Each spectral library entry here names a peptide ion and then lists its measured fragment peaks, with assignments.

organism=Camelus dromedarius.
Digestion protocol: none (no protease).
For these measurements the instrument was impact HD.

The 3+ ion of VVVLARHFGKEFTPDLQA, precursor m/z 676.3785
298.216	2	b3
314.173	2	y3-NH3
331.201	2	y3
388.252	2	b7++
454.232	2	int(PDLQ)
489.776	3	?
520.302	2	?
555.287	2	?
559.982	2	?
566.313	6	?
586.341	5	?
589.332	1	?
592.330	2	?
594.678	5	?
598.005	3	?
600.342	15	?
604.008	16	?
605.314	2	?
609.684	15	?
611.309	2	?
616.003	2	?
617.984	2	?
637.697	5	?
638.439	2	b6
640.369	2	?
641.026	4	?
644.330	2	y6
646.695	24	?
651.865	3	?
657.349	2	?
665.860	11	?
670.703	11	p-NH3+++
672.691	7	?
672.885	3	?
674.375	100	?
679.335	3	?
683.358	3	?
692.404	2	b12++
722.874	3	?
733.920	2	b13-H2O++
742.927	9	b13++
764.410	2	?
775.497	2	b7
782.424	5	?
804.442	2	?
806.443	3	?
808.417	2	?
839.470	3	?
848.966	14	b15++
855.975	3	?
861.957	2	?
865.456	2	y15++
870.473	4	?
891.502	2	?
905.508	22	b16++
912.998	2	?
914.996	6	y16++
926.473	2	?
969.539	2	b17++
1029.577	2	?
1051.502	5	?
1085.556	12	?
1227.612	3	?
1744.849	8	?
Match confidence: 99%

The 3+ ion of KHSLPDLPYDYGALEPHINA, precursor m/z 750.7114
326.172	6	int(LPD)
344.181	5	?
376.150	17	int(PYD)
388.205	5	y7-H2O++
396.224	7	b7++
407.169	5	?
430.748	6	?
444.750	43	b8++
448.262	6	b4-H2O
454.239	9	y4
461.242	9	y9++
466.277	35	b4
477.244	5	int(LEPH)
489.242	5	?
498.263	5	?
512.283	9	?
526.282	21	b9++
534.265	6	y5-NH3
539.213	6	int(PYDY)
542.774	22	y10++
547.278	6	?
551.292	100	y5
583.795	78	b10++
590.325	9	?
599.283	5	?
605.300	5	?
626.289	6	?
651.328	15	?
656.840	5	?
662.329	12	y6-H2O
665.325	47	b11++
667.271	6	int(PYDYGA)
678.353	10	b6
680.336	66	y6
681.832	8	?
684.836	5	b12-H2O++
693.835	11	b12++
694.339	22	?
701.313	8	int(PDLPYD)
715.357	6	?
718.384	7	?
730.349	37	y13++
743.378	5	?
748.889	8	?
753.392	7	?
763.432	6	?
773.430	7	b7-H2O
775.402	8	y7-H2O
785.896	15	b14++
791.441	66	b7
793.419	74	y7
850.421	12	b15++
864.454	34	y8
892.932	6	y16++
904.460	5	y9-NH3
921.476	91	y9
1051.556	10	b9
1084.540	15	y10
1125.668	9	?
1166.583	18	b10
1199.565	13	y11
1215.577	6	?
1457.700	44	b13
1502.749	12	?
Match confidence: 99%

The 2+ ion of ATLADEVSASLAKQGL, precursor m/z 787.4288
268.164	38	b3-H2O
277.115	9	?
286.174	22	b3
290.097	18	?
299.170	10	y3-H2O
312.153	12	?
317.176	21	y3
329.216	8	a4
341.177	9	?
343.194	14	int(ASLA)
357.212	16	b4
361.243	14	?
401.202	14	int(TLAD)
409.170	17	?
410.243	11	?
415.179	9	int(ADEV)
424.185	20	?
426.231	10	?
437.164	12	?
445.275	68	y4
454.225	22	b5-H2O
472.236	34	b5
497.234	13	?
499.272	12	?
502.256	8	?
512.274	21	?
516.312	64	y5
522.248	14	?
525.281	12	?
528.281	18	?
530.243	8	?
550.248	11	?
556.270	9	?
558.311	7	?
569.250	9	?
573.286	7	a6
583.275	21	b6-H2O
587.265	8	?
599.348	22	?
601.284	57	b6
611.295	12	?
629.392	23	y6
653.331	12	?
655.340	16	?
672.362	8	?
682.337	32	b7-H2O
686.383	21	?
700.354	21	b7
716.425	52	y7
741.330	8	?
743.402	15	y15-NH3++
769.372	7	b8-H2O
781.399	8	?
784.428	91	?
789.449	25	?
857.388	17	?
858.457	7	?
859.448	26	?
874.498	100	y9
973.571	24	y10
1025.588	36	?
1103.610	10	?
1217.632	16	y12
1288.658	9	y13
Match confidence: 99%